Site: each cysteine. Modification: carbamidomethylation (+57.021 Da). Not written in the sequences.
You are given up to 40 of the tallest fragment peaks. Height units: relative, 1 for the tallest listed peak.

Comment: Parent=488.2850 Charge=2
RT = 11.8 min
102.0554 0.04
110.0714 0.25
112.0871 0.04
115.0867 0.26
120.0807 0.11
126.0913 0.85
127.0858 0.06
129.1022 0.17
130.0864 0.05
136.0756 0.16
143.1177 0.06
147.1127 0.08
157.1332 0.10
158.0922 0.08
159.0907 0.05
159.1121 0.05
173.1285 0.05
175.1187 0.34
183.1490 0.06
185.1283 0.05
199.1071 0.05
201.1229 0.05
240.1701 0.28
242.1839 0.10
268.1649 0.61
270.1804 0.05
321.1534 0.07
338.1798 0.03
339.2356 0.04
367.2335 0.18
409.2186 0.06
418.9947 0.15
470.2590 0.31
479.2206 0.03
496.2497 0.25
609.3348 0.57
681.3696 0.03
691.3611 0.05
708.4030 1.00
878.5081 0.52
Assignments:
y1+ +R: 175.1187
y2+ +Y: 338.1798
y3+ +A: 409.2186
y4+ +S: 496.2497
y5+ +L: 609.3348
y6+ +V: 708.4030
y7+ +K(ac): 878.5081
b2+ +PK(ac): 268.1649
b3+ +V: 367.2335
y1-NH3+: 158.0922
y2-NH3+: 321.1534
y4-NH3+: 479.2206
a2+: 240.1701
a3+: 339.2356
int. LS-CO: 173.1285
int. LS: 201.1229
int. K(ac)V-CO: 242.1839
int. K(ac)V: 270.1804
imm. R-NH3: 112.0871
imm. K(ac)-NH3: 126.0913
imm. Y: 136.0756
imm. K(ac): 143.1177
Matches:
  PK(ac)VLSAYR 99%
Modified residues: acetylation on K2
Error: +0.5 ppm
Explained intensity: 74%
Cleavages seen: 7 of 7
Protein match: Aminotransferase (SCO3622, Q9XAI0)
Location: 136-143
Species: Streptomyces coelicolor
Neutral mass: 974.555 Da
Stretches of unproven order: none

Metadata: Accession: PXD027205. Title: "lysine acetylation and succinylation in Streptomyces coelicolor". Taxonomy: Streptomyces coelicolor. Sample conditions: strain: M145; material: mycelium cells; medium: TSB with 50 mM glucose; time: log phase, 2 days. Proteolysis: trypsin. MS instrument: Q Exactive HF-X | fragmentation: HCD.